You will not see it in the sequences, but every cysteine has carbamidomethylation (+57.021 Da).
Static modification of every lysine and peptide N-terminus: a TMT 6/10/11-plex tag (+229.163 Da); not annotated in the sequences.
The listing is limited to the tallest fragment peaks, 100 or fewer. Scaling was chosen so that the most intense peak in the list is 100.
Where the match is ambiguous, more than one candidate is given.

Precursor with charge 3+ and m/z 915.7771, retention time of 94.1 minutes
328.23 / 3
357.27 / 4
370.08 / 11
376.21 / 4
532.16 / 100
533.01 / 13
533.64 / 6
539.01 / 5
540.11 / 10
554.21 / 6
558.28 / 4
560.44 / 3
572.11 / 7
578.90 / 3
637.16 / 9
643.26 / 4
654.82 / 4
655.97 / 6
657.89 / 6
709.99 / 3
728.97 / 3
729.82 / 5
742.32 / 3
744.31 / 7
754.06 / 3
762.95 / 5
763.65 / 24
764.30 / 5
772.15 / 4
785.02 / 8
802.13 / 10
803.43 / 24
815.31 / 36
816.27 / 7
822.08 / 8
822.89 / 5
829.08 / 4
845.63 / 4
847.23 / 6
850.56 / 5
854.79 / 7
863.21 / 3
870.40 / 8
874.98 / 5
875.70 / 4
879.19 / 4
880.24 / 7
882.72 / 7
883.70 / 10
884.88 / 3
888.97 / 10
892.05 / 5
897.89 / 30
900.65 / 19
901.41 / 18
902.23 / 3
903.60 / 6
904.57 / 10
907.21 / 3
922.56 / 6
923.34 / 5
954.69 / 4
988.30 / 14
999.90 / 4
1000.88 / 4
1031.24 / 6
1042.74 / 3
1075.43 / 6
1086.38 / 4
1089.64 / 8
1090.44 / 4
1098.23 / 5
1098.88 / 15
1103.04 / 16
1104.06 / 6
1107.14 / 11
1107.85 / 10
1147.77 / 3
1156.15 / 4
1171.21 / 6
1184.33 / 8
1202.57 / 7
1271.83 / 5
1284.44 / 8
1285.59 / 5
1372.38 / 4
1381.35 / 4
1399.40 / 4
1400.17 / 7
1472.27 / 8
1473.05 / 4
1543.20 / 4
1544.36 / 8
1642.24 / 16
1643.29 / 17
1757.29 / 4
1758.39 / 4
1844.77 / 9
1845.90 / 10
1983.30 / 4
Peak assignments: y4 = 532.16, y8 = 901.41, y9 = 988.30, y11 = 1202.57, y12²⁺ = 637.16, y17²⁺ = 888.97, b3 = 572.11, b5 = 744.31, b6 = 815.31, b11 = 1284.44, b15²⁺ = 822.08, b17 = 1844.77, b19²⁺ = 999.90, b21²⁺ = 1107.85, b22²⁺ = 1156.15, y5-NH3 = 643.26, y10-NH3 = 1086.38, b3-H2O = 554.21, b16-H2O²⁺ = 870.40, b21-H2O²⁺ or b21-NH3²⁺ = 1098.88, y4 isotope = 533.01, b6 isotope = 816.27, y8 isotope = 902.23, b11 isotope = 1285.59, b17 isotope = 1845.90
Best match: NVEGDAPGSDLSTAVDSPGSQPPYR
Conf.: very high
Modifications: only the fixed ones
Error: +0.1 ppm
Share of listed intensity explained: 39%
Bond coverage: 13 of 24
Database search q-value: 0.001
Source protein: IQ motif and SEC7 domain-containing protein 2 (Iqsec2, Q5DU25)
Protein positions: 236-260
Order not shown by the fragments: N1-E3, G4-D5, P7-G8, S9-L11, S12-T13, P18-G19, S20-Q21, P23-R25

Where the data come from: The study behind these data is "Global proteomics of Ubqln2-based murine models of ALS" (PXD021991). Species in the dataset: Homo sapiens and Mus musculus. Experimental condition: material: hippocampus; tmt channels: Ubqln2 knockout and wild type littermates mixed; method: TMT10-plex SPS-MS3, Orbitrap Fusion; fraction: 5. Proteolysis was carried out with trypsin. Fragmentation | CID. Fragment masses are of low resolution, good to about 0.5 m/z.